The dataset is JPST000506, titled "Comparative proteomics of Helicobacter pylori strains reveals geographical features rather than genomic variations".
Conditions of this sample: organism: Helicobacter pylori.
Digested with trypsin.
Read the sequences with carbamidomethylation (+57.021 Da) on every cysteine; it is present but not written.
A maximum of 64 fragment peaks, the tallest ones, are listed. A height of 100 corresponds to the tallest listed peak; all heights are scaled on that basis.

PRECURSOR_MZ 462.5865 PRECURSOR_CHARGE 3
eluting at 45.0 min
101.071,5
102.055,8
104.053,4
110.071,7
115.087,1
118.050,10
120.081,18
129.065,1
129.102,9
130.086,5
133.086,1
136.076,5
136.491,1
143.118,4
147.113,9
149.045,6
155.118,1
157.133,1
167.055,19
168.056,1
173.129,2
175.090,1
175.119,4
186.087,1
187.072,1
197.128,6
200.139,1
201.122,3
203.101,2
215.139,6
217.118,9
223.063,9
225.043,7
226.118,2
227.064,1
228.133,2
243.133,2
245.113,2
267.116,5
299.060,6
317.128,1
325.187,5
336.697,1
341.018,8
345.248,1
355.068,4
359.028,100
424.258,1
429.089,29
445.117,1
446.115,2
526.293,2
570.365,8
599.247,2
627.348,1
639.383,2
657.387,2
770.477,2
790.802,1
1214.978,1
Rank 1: MANLGEISPQVVK (high)
PTMs: none | Chemical formula: C60H104N16O19S | Calculated monoisotopic mass: 1384.7384 Da | Source protein: Flagellar motor switch protein FliG (fliG, O25119) | Species: Helicobacter pylori | Neutral mass: 1384.738 Da
Explained peaks:
ion	m/z
imm. Q	101.071
imm. E	102.055
imm. M	104.053
y(1)-H2O	129.102
y(1)-NH3	130.086
y(1)	147.113
y(3)^2	173.129
a(2)	175.090
b(3)	317.128
y(3)	345.248
y(5)	570.365
b(6)-NH3	599.247
y(6)-H2O	639.383
y(6)	657.387
y(7)	770.477